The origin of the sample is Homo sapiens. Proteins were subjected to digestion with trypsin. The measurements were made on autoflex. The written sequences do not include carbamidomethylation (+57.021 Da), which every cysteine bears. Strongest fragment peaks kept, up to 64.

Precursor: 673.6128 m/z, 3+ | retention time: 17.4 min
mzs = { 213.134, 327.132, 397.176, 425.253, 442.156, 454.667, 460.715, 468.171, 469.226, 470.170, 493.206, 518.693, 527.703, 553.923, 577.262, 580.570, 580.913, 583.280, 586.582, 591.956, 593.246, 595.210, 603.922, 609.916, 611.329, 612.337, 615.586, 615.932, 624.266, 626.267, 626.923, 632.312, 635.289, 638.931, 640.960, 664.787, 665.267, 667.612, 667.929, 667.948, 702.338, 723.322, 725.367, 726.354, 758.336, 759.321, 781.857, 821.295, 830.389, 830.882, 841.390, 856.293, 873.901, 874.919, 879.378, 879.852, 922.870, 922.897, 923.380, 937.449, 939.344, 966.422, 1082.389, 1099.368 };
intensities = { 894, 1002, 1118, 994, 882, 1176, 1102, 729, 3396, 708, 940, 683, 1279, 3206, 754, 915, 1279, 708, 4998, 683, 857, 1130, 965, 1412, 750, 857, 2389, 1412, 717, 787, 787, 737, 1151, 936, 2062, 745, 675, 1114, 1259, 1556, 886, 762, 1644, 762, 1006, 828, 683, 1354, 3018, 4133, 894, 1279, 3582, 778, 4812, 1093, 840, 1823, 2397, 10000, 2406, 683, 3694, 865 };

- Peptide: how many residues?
  It has 17 residues.

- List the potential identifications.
  SSSPCRT(+79.97)PEPDNDAHLR
Certainty: 99%
Lower-ranked matches: none close

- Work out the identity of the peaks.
    213.134 y3(2+)
  327.132 internal-PDN
  442.156 internal-PDND
  460.715 y8-NH3(2+)
  468.171 b8-H2O(2+)
  469.226 y8(2+)
  586.582 y14(3+)
  595.210 internal-PCRT(+79.97)
  611.329 y5
  640.960 p-H3PO4(3+)
  667.612 p-H2O(3+)
  667.948 p-NH3(3+)
  725.367 y6
  758.336 b7-H3PO4
  781.857 y13-H3PO4(2+)
  821.295 internal-PCRT(+79.97)PE
  830.389 y14-H3PO4(2+)
  856.293 b7
  873.901 y15-H3PO4(2+)
  879.378 y14(2+)
  922.870 b16(2+)
  922.897 y15(2+)
  937.449 y8
  966.422 y16(2+)
  1082.389 b9